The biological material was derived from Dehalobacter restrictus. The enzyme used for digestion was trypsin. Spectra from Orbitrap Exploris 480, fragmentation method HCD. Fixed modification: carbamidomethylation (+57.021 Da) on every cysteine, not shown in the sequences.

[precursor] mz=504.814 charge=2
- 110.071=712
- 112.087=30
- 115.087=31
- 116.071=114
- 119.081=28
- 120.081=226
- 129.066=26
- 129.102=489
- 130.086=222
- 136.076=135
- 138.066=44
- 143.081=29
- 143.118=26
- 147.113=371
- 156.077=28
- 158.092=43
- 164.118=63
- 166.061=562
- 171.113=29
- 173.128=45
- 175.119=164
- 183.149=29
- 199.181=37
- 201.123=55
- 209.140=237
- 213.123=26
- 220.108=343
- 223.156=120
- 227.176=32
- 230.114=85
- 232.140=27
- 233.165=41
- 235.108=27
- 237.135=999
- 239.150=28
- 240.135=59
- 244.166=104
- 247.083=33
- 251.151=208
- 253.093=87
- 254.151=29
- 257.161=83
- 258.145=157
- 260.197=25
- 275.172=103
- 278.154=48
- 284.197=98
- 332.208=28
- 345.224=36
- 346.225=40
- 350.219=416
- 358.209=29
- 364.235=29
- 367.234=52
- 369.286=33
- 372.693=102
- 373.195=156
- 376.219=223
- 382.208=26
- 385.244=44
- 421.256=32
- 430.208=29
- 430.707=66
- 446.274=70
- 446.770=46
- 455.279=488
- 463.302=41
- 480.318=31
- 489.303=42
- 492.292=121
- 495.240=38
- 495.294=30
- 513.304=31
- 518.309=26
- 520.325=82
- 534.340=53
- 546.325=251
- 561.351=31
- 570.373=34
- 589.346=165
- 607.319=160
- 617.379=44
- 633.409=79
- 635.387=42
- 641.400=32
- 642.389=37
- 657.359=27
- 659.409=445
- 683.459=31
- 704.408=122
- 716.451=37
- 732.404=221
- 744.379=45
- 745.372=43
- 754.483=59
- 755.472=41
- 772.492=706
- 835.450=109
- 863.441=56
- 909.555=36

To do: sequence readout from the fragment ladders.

Precursor m/z 504.814, charge 2+, neutral mass 1007.613 Da.

y ions: C-terminus first, starting mass water plus a proton (19.018):
y1 147.113: +128.095 = K
y2 275.172: +128.059 = Q
y3 376.219: +101.047 = T
y4 489.303: +113.084 = L/I
y5 546.325: +57.022 = G
y6 659.409: +113.084 = L/I
y7 772.492: +113.083 = L/I
y8 909.555: +137.063 = H
Beyond the last y ion, up to the whole peptide (MH+): 99.07 = V

b series from the N-terminal end, starting value H+ (1.007):
b2 237.135: +236.128 = a mass that would fit H + V
b3 350.219: +113.084 = L/I
b4 463.302: +113.083 = L/I
b5 520.325: +57.023 = G
b6 633.409: +113.084 = L/I
Gap between the last b ion and the whole peptide (MH+, less water): 357.20 = a gap, not read here

matched_peptide = VHLLGLTQK; calculated_mass = 1007.613 Da. The mass differences alone cannot distinguish L from I.

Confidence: firm
Assigned peaks:
Imm-H	110.071
y1-H2O	129.102
y1-NH3	130.086
int LG-CO	143.118
y1	147.113
int LG	171.113
int LL-CO	199.181
a2	209.140
int HL-CO	223.156
int LL	227.176
int TQ	230.114
b2	237.135
int HL	251.151
y2-H2O	257.161
y2-NH3	258.145
y2	275.172
int LLG	284.197
b3-H2O	332.208
b3	350.219
y3-H2O	358.209
int HLL	364.235
y3	376.219
int LGLT	385.244
int HLLG	421.256
y8-H2O++	446.274
y8-NH3++	446.770
y8++	455.279
b4	463.302
y4	489.303
b5	520.325
y5	546.325
b6	633.409
y6-H2O	641.400
y6-NH3	642.389
y6	659.409
b7-H2O	716.451
y7-H2O	754.483
y7-NH3	755.472
y7	772.492
y8	909.555